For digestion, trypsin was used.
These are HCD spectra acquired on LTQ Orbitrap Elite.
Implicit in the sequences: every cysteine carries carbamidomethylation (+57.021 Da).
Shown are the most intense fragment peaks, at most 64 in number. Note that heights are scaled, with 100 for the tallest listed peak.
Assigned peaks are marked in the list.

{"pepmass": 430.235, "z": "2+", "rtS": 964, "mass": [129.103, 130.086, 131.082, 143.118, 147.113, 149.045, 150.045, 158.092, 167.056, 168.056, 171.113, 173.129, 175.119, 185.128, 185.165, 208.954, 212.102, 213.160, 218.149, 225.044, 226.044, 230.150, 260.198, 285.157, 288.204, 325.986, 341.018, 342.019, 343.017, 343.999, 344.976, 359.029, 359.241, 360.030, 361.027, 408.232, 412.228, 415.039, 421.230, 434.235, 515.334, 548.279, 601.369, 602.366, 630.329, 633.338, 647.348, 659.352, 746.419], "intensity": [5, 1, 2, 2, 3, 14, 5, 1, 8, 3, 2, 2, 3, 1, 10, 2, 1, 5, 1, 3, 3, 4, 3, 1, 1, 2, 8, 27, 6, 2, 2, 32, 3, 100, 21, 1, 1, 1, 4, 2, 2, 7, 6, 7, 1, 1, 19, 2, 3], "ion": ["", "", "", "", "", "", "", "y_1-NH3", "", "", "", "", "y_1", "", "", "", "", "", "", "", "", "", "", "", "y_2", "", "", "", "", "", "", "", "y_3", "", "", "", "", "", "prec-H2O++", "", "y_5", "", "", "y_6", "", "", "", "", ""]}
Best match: QESGVALR
Conf.: 90%
Other candidates: none
Mods: none
Elemental formula: C35H62N12O13
Calculated monoisotopic mass: 858.4559 Da
Matched intensity: 6%
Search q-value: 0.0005
Precursor neutral mass: 858.455 Da